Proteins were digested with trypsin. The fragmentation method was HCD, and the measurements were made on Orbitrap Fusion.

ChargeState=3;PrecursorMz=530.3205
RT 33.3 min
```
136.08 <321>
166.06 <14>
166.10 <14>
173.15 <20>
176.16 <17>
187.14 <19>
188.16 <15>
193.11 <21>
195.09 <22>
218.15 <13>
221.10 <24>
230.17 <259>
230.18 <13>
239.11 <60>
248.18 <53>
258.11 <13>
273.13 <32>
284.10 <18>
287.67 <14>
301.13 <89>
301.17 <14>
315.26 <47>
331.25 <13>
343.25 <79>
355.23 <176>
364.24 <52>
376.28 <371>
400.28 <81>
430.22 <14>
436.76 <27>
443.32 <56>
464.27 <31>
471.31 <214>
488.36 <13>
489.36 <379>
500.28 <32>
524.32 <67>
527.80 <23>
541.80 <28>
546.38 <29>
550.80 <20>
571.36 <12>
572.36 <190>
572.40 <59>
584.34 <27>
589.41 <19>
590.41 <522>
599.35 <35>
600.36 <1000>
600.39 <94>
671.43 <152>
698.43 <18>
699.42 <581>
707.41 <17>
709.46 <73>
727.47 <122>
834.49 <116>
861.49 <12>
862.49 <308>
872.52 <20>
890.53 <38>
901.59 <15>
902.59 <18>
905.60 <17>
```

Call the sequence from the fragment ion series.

Precursor: m/z 530.3205; charge: 3+; neutral mass: 1587.940 Da.

y ladder as read from the C-terminus, with water plus a proton (19.018) as the base:
y1 376.28: +357.26 = K(+229.16)
y2 489.36: +113.08 = L/I
y3 590.41: +101.05 = T
y4 727.47: +137.06 = H
y5 890.53: +163.06 = Y
Gap from the last y ion to MH+: 698.42 = a stretch that the mass alone does not identify

Reading the b ions from the N-terminus, with a proton (1.007) as the start:
b1 343.25: +342.24 = L/I with the terminal +229.16
b2 400.28: +57.03 = G
b3 471.31: +71.03 = A
b4 600.36: +129.05 = E
b5 699.42: +99.06 = V
b6 862.49: +163.07 = Y

Answer: the peptide is (tmt)-LGAEVYHTLK(tmt), with calculated mass 1587.939 Da. The masses do not tell L from I, so that choice is not read from the ladders.

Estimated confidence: 0.99
Explained peaks: 136.08 [Imm-Y]; 221.10 [internal HT-H2O]; 230.17 [cleaved tag]; 239.11 [internal HT]; 258.11 [internal GAE]; 273.13 [internal YH-CO]; 301.13 [internal YH]; 315.26 [a1]; 343.25 [b1]; 355.23 [y4-H2O^2]; 364.24 [y4^2]; 376.28 [y1]; 400.28 [b2]; 436.76 [y5-H2O^2]; 443.32 [a3]; 471.31 [b3]; 489.36 [y2]; 500.28 [b7^2]; 524.32 [parent-H2O^3]; 541.80 [b8-H2O^2]; 550.80 [b8^2]; 572.36 [a4]; 572.40 [y3-H2O]; 590.41 [y3]; 600.36 [b4]; 671.43 [a5]; 699.42 [b5]; 709.46 [y4-H2O]; 727.47 [y4]; 834.49 [a6]; 862.49 [b6]; 872.52 [y5-H2O]; 890.53 [y5]